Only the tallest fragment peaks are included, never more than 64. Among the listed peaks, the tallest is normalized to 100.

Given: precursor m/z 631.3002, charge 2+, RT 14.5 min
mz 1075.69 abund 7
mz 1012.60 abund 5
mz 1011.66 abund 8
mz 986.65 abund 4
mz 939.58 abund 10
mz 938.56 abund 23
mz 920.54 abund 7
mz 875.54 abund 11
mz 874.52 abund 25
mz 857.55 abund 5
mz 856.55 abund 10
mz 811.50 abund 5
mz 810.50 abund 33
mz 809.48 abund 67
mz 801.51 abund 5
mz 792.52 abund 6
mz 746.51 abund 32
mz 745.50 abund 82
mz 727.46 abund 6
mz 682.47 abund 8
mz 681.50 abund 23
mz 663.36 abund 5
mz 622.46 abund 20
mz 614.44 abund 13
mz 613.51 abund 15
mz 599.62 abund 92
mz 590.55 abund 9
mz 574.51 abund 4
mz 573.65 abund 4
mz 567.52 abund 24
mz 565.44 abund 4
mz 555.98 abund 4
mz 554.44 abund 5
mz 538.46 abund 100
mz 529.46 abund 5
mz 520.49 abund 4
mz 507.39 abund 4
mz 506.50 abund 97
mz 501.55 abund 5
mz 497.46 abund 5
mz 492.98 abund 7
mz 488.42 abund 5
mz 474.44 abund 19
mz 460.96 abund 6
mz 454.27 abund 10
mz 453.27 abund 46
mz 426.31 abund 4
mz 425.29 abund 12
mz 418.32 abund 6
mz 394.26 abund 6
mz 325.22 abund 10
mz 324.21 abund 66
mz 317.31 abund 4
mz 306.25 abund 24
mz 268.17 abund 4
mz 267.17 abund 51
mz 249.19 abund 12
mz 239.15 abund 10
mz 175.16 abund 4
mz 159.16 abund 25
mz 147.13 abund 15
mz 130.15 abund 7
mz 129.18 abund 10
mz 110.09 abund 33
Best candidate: SVHEPM[+15.9949]M[+15.9949]TGLK
Reliability: very high, 99%
Monoisotopic mass: 1260.5842 Da; Mass error: +1.3 ppm; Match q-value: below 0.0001; Source protein: ATP synthase subunit alpha (TGME49_204400, S8F8X7); Protein's organism: Toxoplasma gondii; Observed mass: 1260.586 Da; Order not shown by the fragments: S1-V2, P5-M6, G9-L10
Peak identities:
110.09 H immonium
129.18 y1-H2O
147.13 y1
159.16 a2
306.25 b3-H2O
317.31 y3
324.21 b3
418.32 y4
425.29 a4
453.27 b4
454.27 b4 M+1
538.46 y9++
565.44 y5
622.46 precursor-H2O++
792.52 y7-NH3
809.48 y7
810.50 y7 M+1
920.54 y8-H2O
938.56 y8
939.58 y8 M+1

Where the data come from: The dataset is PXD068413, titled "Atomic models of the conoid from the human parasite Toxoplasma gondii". The sample was obtained from Toxoplasma gondii. The protein sample was treated with trypsin for digestion. MS used: Orbitrap Eclipse. MS2 resolution: low (0.5 m/z tolerance).